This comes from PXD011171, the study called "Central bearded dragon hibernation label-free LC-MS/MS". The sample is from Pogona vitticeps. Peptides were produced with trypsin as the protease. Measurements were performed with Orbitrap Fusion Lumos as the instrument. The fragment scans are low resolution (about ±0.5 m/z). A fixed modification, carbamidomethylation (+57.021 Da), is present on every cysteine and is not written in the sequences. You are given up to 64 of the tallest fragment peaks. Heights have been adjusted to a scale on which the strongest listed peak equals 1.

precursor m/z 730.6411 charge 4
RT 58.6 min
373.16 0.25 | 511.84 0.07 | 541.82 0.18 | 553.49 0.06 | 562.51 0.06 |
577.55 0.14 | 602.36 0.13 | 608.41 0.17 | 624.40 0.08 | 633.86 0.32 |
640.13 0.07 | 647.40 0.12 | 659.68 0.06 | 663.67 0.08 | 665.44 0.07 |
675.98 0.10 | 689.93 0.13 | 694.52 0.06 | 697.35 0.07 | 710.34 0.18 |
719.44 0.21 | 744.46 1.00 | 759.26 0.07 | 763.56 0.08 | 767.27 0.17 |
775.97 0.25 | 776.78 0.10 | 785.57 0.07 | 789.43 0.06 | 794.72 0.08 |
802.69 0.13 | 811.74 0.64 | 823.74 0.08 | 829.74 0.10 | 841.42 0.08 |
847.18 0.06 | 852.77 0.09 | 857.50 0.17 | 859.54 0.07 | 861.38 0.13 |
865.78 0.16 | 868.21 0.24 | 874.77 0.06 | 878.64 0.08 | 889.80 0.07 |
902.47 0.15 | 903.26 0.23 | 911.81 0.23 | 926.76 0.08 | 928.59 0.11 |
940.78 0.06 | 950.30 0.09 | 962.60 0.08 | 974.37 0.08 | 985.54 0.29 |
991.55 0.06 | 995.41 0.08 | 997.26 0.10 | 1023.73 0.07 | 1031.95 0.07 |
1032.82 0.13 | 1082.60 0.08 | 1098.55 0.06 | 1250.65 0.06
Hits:
1. ASGKPRPLTNQAESLAISLGALPPQSCR, probability 99%
Mods: only the fixed ones | Elemental formula: C124H211N39O40S | Monoisotopic mass: 2918.5396 Da | Precursor mass error: -1.5 ppm | Explained intensity: 46% | Cleavages seen: 12 of 27 | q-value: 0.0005 | Source protein: Nestin (NES, A0A6J0U1R6) | Position in protein: 372-399 | Organism: Pogona vitticeps | Neutral mass: 2918.535 Da
Ions assigned:
  608.41 b_18^3
  647.40 y_5
  675.98 b_13^2
  694.52 b_7
  719.44 b_14^2
  744.46 y_6
  775.97 b_15^2
  785.57 y_15^2
  802.69 b_16-18^2
  811.74 b_16^2
  857.50 y_7
  868.21 b_17^2
  902.47 y_25^3 or b_18-18^2
  911.81 b_18^2
  928.59 y_8
  985.54 y_9
  1098.55 y_10